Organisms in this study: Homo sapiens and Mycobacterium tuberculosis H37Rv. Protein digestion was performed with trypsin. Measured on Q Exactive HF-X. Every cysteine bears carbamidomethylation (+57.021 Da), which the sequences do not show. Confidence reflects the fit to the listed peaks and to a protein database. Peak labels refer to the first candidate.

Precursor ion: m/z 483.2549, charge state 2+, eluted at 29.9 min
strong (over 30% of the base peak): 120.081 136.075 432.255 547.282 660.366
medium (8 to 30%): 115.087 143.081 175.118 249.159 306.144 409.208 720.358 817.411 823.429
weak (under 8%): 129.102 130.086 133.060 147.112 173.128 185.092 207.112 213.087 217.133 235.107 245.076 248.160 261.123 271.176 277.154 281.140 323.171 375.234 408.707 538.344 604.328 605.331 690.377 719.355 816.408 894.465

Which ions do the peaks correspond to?
y1 +R at 175.118; y3 +SL at 375.234; y4 +G at 432.255; y5 +D at 547.282; y6 +L at 660.366; y7 +Y at 823.429; y8 +A at 894.465; b2 +AA at 143.081; b3 +Y at 306.144; y2-NH3 at 271.176; a2 at 115.087; int AY-CO at 207.112; int AY at 235.107; int YL-CO at 249.159; int YL at 277.154; imm. Y at 136.075

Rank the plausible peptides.
AAYLDGSLR
Assignment confidence: firm

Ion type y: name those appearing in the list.
y1, y3, y4, y5, y6, y7 and y8.

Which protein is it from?
Long-chain-fatty-acid--AMP ligase FadD32 (fadD32, O53580, Mycobacterium tuberculosis), residues 616 to 624.

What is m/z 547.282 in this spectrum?
At m/z 547.282 the ion is y5, which denotes the last 5 residues (DGSLR), charge 1+.